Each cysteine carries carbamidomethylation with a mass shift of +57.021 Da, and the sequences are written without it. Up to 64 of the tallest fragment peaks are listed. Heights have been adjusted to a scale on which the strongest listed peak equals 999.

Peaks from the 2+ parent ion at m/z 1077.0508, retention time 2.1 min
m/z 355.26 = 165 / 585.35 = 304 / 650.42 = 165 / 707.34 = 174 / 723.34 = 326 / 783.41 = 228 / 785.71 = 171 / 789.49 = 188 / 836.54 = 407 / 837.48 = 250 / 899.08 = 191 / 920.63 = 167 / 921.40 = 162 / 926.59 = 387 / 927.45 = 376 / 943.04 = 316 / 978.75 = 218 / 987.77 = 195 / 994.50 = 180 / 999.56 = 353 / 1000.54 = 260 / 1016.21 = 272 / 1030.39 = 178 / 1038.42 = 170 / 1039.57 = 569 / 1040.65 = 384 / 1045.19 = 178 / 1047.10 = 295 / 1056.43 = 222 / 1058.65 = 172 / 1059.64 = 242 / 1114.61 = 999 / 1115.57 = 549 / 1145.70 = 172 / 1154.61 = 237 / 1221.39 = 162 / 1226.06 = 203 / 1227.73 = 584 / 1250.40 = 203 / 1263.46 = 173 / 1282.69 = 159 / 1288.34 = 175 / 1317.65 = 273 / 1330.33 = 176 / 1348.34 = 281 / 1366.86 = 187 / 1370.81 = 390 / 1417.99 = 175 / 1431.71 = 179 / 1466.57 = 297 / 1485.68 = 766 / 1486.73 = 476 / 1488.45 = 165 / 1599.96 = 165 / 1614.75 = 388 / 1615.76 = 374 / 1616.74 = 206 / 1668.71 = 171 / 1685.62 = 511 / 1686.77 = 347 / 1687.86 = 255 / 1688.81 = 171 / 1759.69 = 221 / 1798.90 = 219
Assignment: LGLALAEDE(+14.02)IDYLQEAFTK (highly likely)
Chemical formula: C98H153N21O33; Precursor error: -3.2 ppm; Matched intensity: 57%; Cleavages seen: 11 of 18; Observed mass: 2152.087 Da; Residues the ladder does not order: L1-A4, Q14-E15, A16-K19
Matched peaks: 1114.61 = y9, 1485.68 = y12, 1227.73 = y10, 1039.57 = b10, 1115.57 = y9 M+1, 1685.62 = y14, 1486.73 = y12 M+1, 836.54 = y7, 1370.81 = y11, 1614.75 = y13, 926.59 = b9, 1040.65 = b10 M+1, 1615.76 = y13 M+1, 999.56 = y8, 1686.77 = y14 M+1, 723.34 = y6, 1317.65 = b12, 1000.54 = y8 M+1, 1687.86 = b15, 837.48 = y7 M+1, 1154.61 = b11, 783.41 = b8, 1798.90 = y15, 1668.71 = y14-NH3, 1688.81 = b15 M+1, 355.26 = b4, 650.42 = b7-H2O

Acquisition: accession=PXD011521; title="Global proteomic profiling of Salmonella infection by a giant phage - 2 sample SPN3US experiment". The study profiles the proteome of Salmonella enterica serovar Typhimurium cells infected with the giant phage SPN3US. It compares them with an uninfected culture at 20 minutes post infection. Each sample's gel lane was cut into six slices that were analysed separately. enzyme=trypsin. What were the spectra measured on? LTQ Orbitrap Velos. Fragment m/z values are accurate only to about 0.5.